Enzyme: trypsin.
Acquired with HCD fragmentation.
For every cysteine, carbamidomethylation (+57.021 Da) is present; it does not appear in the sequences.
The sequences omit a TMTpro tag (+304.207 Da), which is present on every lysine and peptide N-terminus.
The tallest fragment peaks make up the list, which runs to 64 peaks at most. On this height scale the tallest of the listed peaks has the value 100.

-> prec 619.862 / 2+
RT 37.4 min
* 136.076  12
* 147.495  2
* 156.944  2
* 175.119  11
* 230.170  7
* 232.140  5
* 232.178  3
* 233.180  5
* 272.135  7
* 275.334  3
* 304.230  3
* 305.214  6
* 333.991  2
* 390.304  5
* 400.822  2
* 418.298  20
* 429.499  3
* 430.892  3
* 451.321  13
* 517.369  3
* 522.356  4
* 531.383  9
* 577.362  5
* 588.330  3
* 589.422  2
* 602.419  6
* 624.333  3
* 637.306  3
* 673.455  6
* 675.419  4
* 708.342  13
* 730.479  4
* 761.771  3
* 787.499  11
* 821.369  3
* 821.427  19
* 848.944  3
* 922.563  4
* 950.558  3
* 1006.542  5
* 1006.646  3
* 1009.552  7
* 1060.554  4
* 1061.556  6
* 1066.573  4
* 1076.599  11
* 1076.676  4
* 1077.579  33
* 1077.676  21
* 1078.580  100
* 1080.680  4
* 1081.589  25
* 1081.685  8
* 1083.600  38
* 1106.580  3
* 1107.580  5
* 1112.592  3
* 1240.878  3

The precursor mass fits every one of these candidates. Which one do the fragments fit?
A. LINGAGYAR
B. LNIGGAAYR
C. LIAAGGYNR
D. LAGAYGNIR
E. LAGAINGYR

Candidate C. A count of matched b and y ions gives 5 for A, 3 for B, 11 for C, 3 for D and 4 for E.

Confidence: 99%
Peak annotations:
175.119 → y1
637.306 → y6
708.342 → y7
821.427 → y8
418.298 → b1
531.383 → b2
602.419 → b3
673.455 → b4
730.479 → b5
787.499 → b6
950.558 → b7
272.135 → y2-NH3
390.304 → a1
922.563 → a7
136.076 → immonium Y
305.214 → intact tag